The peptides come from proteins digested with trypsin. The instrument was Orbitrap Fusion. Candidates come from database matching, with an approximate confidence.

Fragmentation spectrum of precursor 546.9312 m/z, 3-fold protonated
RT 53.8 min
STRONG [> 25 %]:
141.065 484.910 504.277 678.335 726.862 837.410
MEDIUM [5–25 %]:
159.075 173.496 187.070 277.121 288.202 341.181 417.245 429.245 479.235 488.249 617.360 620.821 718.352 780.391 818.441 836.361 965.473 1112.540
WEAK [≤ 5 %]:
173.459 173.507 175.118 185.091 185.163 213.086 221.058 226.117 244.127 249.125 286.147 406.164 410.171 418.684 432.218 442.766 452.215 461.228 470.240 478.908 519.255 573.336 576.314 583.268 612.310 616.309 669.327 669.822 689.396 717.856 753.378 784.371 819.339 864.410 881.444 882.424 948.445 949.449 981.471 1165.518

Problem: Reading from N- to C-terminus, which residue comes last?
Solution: Arginine, symbol R.

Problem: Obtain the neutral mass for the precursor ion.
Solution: 1637.772 Da. Working: subtract the proton mass 1.00728 from the m/z, then multiply by 3.

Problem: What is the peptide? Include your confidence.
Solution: ADPDKFQGM(diox)ISELR
Conf.: fairly confident
Not ruled out: none in contention

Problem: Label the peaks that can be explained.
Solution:
175.118  y1
288.202  y2
417.245  y3
504.277  y4
617.360  y5
780.391  y6
837.410  y7
965.473  y8
1112.540  y9
620.821  y10^2
678.335  y11^2
726.862  y12^2
484.910  y12^3
784.371  y13^2
187.070  b2
244.127  y4-NH3^2
948.445  y8-NH3
612.310  y10-NH3^2
669.327  y11-H2O^2
669.822  y11-NH3^2
717.856  y12-H2O^2
718.352  y12-NH3^2
159.075  a2
185.091  internal DP-CO
213.086  internal DP
221.058  internal GM(diox)
249.125  internal M(diox)I-CO
277.121  internal M(diox)I
341.181  internal PDK
488.249  internal PDKF
519.255  internal DKFQ
616.309  internal PDKFQ